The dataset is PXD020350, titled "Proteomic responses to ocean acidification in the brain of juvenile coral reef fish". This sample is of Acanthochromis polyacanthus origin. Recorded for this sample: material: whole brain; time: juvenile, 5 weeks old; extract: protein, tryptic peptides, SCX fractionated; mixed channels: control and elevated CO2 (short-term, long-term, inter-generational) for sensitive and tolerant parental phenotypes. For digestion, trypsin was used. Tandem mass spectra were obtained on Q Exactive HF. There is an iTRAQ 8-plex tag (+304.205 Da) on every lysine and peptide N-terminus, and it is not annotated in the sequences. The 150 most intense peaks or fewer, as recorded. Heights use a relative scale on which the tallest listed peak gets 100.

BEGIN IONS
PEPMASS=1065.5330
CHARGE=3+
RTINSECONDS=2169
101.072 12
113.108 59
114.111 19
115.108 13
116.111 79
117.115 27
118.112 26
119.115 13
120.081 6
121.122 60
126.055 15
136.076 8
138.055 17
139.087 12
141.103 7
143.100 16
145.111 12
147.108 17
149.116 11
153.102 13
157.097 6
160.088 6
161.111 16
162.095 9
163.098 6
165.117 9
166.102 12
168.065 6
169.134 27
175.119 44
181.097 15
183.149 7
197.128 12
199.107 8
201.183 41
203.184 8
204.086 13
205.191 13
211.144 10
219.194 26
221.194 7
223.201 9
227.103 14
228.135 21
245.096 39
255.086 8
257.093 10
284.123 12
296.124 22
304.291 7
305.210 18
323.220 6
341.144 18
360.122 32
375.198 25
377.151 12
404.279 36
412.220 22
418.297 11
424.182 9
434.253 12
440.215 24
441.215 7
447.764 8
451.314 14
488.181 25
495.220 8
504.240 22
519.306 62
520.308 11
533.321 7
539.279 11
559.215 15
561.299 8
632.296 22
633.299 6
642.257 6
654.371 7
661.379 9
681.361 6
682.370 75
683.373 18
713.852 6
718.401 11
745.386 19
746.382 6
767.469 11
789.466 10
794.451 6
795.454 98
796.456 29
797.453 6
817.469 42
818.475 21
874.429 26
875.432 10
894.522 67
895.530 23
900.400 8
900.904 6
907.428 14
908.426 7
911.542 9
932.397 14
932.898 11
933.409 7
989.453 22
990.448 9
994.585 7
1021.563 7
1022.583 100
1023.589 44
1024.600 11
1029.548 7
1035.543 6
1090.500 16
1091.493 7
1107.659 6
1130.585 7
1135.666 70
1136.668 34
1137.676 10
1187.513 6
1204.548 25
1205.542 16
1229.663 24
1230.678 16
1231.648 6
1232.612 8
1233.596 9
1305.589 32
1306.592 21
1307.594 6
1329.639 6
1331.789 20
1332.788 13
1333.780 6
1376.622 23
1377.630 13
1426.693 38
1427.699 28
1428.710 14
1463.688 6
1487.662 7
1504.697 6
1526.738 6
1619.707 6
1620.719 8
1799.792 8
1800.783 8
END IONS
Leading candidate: VDYIVQLPVPM[+15.9949]DQATNTDELQEAER
Probability correct: 0.99
Formula: C130[13C]7H220N35[15N]O49S
Theoretical neutral mass: 3193.5756 Da
Error: +0.5 ppm
Intensity explained: 65%
Backbone bonds with an ion: 21 of 24
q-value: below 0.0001
Protein match: Ubiquitin carboxyl-terminal hydrolase (A0A3Q1FJN5)
Residues: 481-505
Precursor neutral mass: 3193.577 Da
Labelled peaks:
101.072: immonium Q
113.108: reporter ion
114.111: reporter ion
115.108: reporter ion
116.111: reporter ion
117.115: reporter ion
118.112: reporter ion
119.115: reporter ion
121.122: reporter ion
136.076: immonium Y
169.134: internal PV-CO
175.119: y1
183.149: internal LP-CO
197.128: internal PV
211.144: internal LP
228.135: internal VQ
245.096: internal PM[+15.9949]
305.210: intact tag
360.122: internal PM[+15.9949]D
375.198: y3
404.279: b1
441.215: internal PVPM[+15.9949]
488.181: internal PM[+15.9949]DQ
495.220: y8²⁺
504.240: y4
519.306: b2
520.308: b2 isotope
559.215: internal PM[+15.9949]DQA
632.296: y5
633.299: y5 isotope
654.371: a3
682.370: b3
683.373: b3 isotope
745.386: y6
746.382: y6 isotope
795.454: b4
796.456: b4 isotope
797.453: b4 2nd isotope
874.429: y7
875.432: y7 isotope
894.522: b5
895.530: b5 isotope
900.400: y16-CH4SO²⁺
900.904: y16-CH4SO²⁺ isotope
932.397: y16²⁺
932.898: y16²⁺ isotope
989.453: y8
994.585: a6
1022.583: b6
1023.589: b6 isotope
1024.600: b6 2nd isotope
1090.500: y9
1135.666: b7
1136.668: b7 isotope
1137.676: b7 2nd isotope
1187.513: y10-NH3
1204.548: y10
1205.542: y10 isotope
1305.589: y11
1306.592: y11 isotope
1307.594: y11 2nd isotope
1329.639: y23-H2O²⁺
1331.789: b9
1332.788: b9 isotope
1333.780: b9 2nd isotope
1376.622: y12
1377.630: y12 isotope
1487.662: y13-NH3
1504.697: y13
1619.707: y14
1620.719: y14 isotope
1799.792: y16-CH4SO
1800.783: y16-CH4SO isotope